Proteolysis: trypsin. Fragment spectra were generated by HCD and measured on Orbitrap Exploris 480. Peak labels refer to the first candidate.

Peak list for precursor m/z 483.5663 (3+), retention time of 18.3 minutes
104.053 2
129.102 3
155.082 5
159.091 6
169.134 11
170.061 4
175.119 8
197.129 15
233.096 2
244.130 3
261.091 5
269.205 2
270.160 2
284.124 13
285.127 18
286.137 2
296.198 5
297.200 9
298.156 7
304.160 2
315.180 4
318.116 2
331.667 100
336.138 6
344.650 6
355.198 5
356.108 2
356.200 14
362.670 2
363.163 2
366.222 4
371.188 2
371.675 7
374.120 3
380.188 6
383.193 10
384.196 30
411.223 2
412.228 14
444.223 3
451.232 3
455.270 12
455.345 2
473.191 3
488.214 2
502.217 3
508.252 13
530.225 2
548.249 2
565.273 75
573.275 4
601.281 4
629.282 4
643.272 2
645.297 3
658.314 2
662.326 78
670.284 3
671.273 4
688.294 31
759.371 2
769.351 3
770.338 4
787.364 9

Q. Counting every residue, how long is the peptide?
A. Number of residues: 12.

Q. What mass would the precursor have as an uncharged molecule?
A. The expression (m/z − 1.00728) × 3 evaluates to 1447.677 Da.

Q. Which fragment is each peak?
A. 175.119 (y1 +R), 304.160 (y2 +E), 451.232 (y3 +F), 508.252 (y4 +G), 565.273 (y5 +G), 662.326 (y6 +P), 331.667 (y6++), 315.180 (b2 +WK), 444.223 (b3 +E), 573.275 (b4 +E), 688.294 (b5 +D), 344.650 (b5++), 787.364 (b6 +V), 548.249 (y5-NH3), 645.297 (y6-NH3), 298.156 (b2-NH3), 670.284 (b5-H2O), 671.273 (b5-NH3), 336.138 (b5-NH3++), 769.351 (b6-H2O), 770.338 (b6-NH3), 629.282 (b11-NH3++), 759.371 (a6), 155.082 (internal PG), 169.134 (internal VP-CO), 197.129 (internal VP), 356.108 (internal EED-H2O), 374.120 (internal EED), 473.191 (internal EEDV), 488.214 (internal PGGFE), 502.217 (internal KEED), 159.091 (immonium W)

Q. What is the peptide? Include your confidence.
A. WKEEDVPGGFER
Confidence in the match: very strong, 99%

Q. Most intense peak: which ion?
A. The annotation at m/z 331.667 is y6++, which stands for the last 6 residues (PGGFER), charge 2+.